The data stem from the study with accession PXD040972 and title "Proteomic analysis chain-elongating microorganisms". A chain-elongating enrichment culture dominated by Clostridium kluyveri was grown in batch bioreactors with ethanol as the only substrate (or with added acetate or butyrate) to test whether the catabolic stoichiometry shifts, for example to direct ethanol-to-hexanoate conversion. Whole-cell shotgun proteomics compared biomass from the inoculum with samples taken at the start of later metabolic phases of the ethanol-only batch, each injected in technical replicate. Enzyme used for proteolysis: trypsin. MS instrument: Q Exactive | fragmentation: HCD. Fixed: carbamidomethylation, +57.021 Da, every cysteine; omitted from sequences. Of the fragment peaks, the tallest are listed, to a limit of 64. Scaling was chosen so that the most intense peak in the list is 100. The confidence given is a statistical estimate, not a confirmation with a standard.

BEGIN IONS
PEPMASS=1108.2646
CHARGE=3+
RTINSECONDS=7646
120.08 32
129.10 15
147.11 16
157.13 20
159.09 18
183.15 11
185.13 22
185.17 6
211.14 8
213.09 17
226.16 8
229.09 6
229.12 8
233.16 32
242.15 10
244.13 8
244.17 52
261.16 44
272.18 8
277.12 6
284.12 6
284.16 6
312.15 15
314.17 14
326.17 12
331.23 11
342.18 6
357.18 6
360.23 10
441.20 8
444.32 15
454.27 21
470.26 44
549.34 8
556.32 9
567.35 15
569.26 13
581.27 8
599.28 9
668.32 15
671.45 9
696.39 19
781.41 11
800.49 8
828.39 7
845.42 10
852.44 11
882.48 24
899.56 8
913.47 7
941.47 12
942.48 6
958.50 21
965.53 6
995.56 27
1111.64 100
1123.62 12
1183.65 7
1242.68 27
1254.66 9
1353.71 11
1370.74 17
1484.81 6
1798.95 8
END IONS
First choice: LFVEQNNIPIDKIEWIQMPDVEQVLALK (99%)
PTMs: none; Calculated monoisotopic mass: 3321.7683 Da; Precursor error: +1.1 ppm; Backbone bonds with an ion: 14 of 27; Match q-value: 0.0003; Precursor neutral mass: 3321.772 Da
Peak annotations: y10 at 1111.64, int EQVL at 470.26, b2 at 261.16, a2 at 233.16, Imm-F at 120.08, y11 at 1242.68, int LA at 185.13, b8 at 958.50, int PIDK at 454.27, int LA-CO at 157.13, int PIDKIE at 696.39, Imm-W at 159.09, int PD at 213.09, y12 at 1370.74, y1 at 147.11, y1-H2O at 129.10, int PDV at 312.15, int PIDKI at 567.35, int PDVEQV at 668.32, y4 at 444.32, int PDVEQ at 569.26, b8-NH3 at 941.47, int PID at 326.17, y3 at 331.23, int IP-CO at 183.15, b3 at 360.23, int IQ at 242.15, b7 at 845.42, y6 at 671.45, y10^2+ at 556.32, int PDVE at 441.20, y8 at 899.56, y7 at 800.49, y15 at 1798.95, int IP at 211.14, int VE at 229.12, int DK at 244.13, b7-NH3 at 828.39, int NNI at 342.18, int NN at 229.09, int VEQ at 357.18